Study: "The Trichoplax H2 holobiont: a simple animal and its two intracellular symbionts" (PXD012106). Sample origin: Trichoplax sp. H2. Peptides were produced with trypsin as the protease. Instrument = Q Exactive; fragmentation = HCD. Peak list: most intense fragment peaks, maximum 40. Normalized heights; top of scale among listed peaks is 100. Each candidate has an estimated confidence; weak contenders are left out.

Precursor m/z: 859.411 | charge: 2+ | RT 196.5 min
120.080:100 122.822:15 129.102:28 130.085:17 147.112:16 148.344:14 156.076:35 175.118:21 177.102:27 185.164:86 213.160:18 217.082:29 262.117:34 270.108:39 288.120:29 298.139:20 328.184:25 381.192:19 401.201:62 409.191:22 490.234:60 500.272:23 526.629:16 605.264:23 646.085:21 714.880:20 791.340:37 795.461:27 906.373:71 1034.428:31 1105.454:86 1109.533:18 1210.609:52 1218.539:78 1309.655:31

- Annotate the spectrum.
  175.118 y1, 185.164 a2, 213.160 b2, 217.082 int(DT), 270.108 int(DTA-H2O), 288.120 int(DTA), 328.184 b3, 401.201 int(DTAL), 490.234 y4, 500.272 b5, 605.264 y5, 791.340 y6, 906.373 y7, 1034.428 y8, 1105.454 y9, 1218.539 y10

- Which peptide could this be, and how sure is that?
  LVDTALAQDWDNSNR, 99%

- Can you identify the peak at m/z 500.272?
  The signal at m/z 500.272 is annotated b5: the first 5 residues (LVDTA), charge 1+.